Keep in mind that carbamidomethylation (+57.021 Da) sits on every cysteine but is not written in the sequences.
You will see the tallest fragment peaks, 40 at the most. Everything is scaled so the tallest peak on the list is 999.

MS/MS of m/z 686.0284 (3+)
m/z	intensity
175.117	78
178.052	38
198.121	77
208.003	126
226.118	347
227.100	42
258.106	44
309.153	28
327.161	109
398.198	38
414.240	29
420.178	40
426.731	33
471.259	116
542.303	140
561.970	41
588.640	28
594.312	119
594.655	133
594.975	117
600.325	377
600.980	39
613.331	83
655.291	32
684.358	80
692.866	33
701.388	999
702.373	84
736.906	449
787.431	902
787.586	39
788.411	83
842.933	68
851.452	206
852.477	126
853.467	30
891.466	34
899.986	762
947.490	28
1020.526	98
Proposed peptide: GAEPQTAPQRPAPAAAAGPAAR, 0.99
Precursor error: +1.2 ppm
Matched intensity: 82%
Bond coverage: 11 of 21
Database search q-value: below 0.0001
Source protein: Cold shock protein CspA (RAM_29145, A0A9R0UB11)
Location: 224-245
Organism: Amycolatopsis mediterranei
Explained peaks: 175.12 is y1 +R, 414.24 is y4 +PAA, 471.26 is y5 +G, 542.30 is y6 +A, 613.33 is y7 +A, 852.48 is y10 +PAA, 426.73 is y10^2+, 701.39 is y15^2+, 736.91 is y16^2+ +A, 787.43 is y17^2+ +T, 851.45 is y18^2+ +Q, 899.99 is y19^2+ +P, 600.33 is y19^3+, 258.11 is b3 +GAE, 655.29 is b7, 692.87 is y15-NH3^2+, 842.93 is y18-NH3^2+, 891.47 is y19-NH3^2+, 198.12 is internal PQ-CO, 226.12 is internal PQ, 227.10 is internal EP, 309.15 is internal PQT-H2O, 327.16 is internal PQT, 398.20 is internal PQTA

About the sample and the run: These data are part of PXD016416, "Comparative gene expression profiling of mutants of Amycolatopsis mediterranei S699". The sample was obtained from Amycolatopsis mediterranei S699. The sample: material: cells. The peptides result from digestion with trypsin. The measurements were made on Q Exactive.